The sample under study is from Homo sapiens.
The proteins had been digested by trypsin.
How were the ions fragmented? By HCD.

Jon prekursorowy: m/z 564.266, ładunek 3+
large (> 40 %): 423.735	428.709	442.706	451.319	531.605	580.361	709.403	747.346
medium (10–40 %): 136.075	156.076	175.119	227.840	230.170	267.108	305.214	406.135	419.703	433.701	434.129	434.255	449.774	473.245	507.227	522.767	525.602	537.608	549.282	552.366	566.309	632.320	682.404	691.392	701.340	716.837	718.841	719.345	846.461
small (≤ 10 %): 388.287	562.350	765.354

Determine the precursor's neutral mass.
From (m/z − 1.00728) × 3 we get 1689.776 Da.

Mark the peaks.
b4-H3PO4: 747.346
y3: 709.403
prec-H3PO4³⁺: 531.605
y2: 580.361
b5-H3PO4²⁺: 442.706
y1: 451.319
y4²⁺: 423.735
b2: 549.282
b6-H3PO4²⁺: 507.227
intact tag: 305.214
b1: 434.255
b3-H3PO4: 632.320
internal HE: 267.108
y4: 846.461
y3-H2O: 691.392
y6-H3PO4²⁺: 522.767
y2-H2O: 562.350

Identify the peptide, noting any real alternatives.
(+304.21)-EDT(+79.97)DHEEK(+304.21)
P(correct): 99%

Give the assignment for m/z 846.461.
m/z 846.461 = y4; the last 4 residues (HEEK), charge 1+.

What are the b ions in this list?
b1 and b2.